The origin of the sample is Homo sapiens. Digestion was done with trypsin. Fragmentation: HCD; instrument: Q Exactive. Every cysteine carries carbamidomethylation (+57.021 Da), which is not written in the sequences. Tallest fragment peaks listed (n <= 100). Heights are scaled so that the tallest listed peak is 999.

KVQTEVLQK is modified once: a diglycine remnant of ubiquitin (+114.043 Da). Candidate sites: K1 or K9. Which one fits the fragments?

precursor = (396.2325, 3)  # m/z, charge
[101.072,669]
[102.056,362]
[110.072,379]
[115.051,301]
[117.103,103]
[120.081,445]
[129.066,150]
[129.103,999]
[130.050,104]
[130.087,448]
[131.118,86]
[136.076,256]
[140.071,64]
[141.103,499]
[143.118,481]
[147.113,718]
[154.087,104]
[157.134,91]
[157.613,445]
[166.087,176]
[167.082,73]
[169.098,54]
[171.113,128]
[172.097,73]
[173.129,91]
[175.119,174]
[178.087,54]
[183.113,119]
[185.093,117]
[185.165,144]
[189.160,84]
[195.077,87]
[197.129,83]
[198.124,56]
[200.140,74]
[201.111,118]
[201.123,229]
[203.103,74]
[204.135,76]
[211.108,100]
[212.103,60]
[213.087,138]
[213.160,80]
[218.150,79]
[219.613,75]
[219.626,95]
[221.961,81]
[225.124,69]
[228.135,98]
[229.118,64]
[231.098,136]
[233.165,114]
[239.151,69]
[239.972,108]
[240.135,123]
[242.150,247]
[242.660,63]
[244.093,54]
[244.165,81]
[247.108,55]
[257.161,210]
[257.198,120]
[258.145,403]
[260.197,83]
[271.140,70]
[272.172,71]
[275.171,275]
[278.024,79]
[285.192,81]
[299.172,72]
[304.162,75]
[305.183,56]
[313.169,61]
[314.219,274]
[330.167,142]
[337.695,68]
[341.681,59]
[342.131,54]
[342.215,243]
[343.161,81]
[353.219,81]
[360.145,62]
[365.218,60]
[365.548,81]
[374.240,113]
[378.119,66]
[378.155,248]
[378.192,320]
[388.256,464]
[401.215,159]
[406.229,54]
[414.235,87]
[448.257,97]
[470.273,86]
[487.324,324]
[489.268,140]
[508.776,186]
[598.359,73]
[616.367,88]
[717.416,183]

Ion(s) y1 at 147.113, y3 at 388.256 and y4 at 487.324: match for K1, no match for K9. Site = K1; peptide = K(+114.04)VQTEVLQK.

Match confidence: 99%
Peak annotations: y1 147.113, y2 275.171, y3 388.256, y4 487.324, y4(2+) 244.165, y5 616.367, y6 717.416, b2 342.215, b3 470.273, y1-18 129.103, y1-17 130.087, y2-18 257.161, y2-17 258.145, y5-18 598.359, y7-18(2+) 414.235, b5-18(2+) 341.681, a2 314.219, int TEV 330.167, imm. Q 101.072, imm. E 102.056